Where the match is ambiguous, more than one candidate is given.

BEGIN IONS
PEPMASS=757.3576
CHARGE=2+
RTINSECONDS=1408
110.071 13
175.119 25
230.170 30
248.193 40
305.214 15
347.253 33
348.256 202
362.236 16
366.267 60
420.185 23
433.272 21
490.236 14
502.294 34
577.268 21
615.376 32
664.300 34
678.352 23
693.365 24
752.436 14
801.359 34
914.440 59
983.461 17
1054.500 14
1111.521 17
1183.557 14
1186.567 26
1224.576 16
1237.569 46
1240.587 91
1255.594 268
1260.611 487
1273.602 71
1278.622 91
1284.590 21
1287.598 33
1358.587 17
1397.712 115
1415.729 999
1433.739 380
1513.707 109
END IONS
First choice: [+304.2071]-GAS[+79.9663]LHSSGGSGGR (fairly confident)
Calculated monoisotopic mass: 1512.7007 Da; Precursor mass error: -0.0 ppm; Share of listed intensity explained: 13%; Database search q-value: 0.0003; Protein match: Transmembrane and coiled-coil domain family 2 (Tmcc2, D3ZE26); Protein's organism: Rattus norvegicus; Order not fixed by the main ion series: G8-G12
Annotation: imm H at 110.071, y(1) at 175.119, intact tag at 305.214, b(1) at 362.236, b(2) at 433.272, y(6) at 490.236, b(3)-H3PO4 at 502.294, y(7) at 577.268, b(4)-H3PO4 at 615.376, y(8) at 664.300, b(5)-H3PO4 at 752.436, y(9) at 801.359, y(10) at 914.440, y(11)-H3PO4 at 983.461, y(12)-H3PO4 at 1054.500, precursor at 1513.707

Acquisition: Organism of origin: Rattus norvegicus. Sample details: material: hippocampus; time: aged (70 weeks old at start); extract: phosphopeptide enrichment; tmt mix: ethanol gavage and water gavage rats; fraction: 5. The proteins were cleaved with trypsin. Instrument = Q Exactive HF.